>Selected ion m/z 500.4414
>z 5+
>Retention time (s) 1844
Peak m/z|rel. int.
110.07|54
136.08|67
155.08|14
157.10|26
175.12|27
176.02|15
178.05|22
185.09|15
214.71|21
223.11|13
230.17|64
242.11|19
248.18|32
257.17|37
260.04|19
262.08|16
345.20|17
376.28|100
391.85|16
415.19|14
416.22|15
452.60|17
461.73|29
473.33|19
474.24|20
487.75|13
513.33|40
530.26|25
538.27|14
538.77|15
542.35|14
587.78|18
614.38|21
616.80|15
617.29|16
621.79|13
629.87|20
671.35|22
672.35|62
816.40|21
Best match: (+229.16)-DEYERHNSYTC(+57.02)EATHK(+229.16)
Estimated probability: 99%
Could also be: none
Calculated mass: 2497.1698 Da; Mass error: +0.3 ppm; Bond coverage: 10 of 15; Precursor neutral mass: 2497.171 Da; Order not shown by the fragments: Y3-R5, S8-Y9, C11-A13
Peaks accounted for: 376.28 is y1, 136.08 is Imm-Y, 230.17 is intact tag, 110.07 is Imm-H, 513.33 is y2, 257.17 is y2^2, 461.73 is b5^2, 530.26 is b6^2, 614.38 is y3, 474.24 is b2, 345.20 is b1, 391.85 is b7^3, 262.08 is TC(+57.02) internal, 538.77 is y7^2 13C, 538.27 is y7^2, 621.79 is b8-18^2, 487.75 is y6^2

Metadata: Enzymatic digestion was performed using trypsin.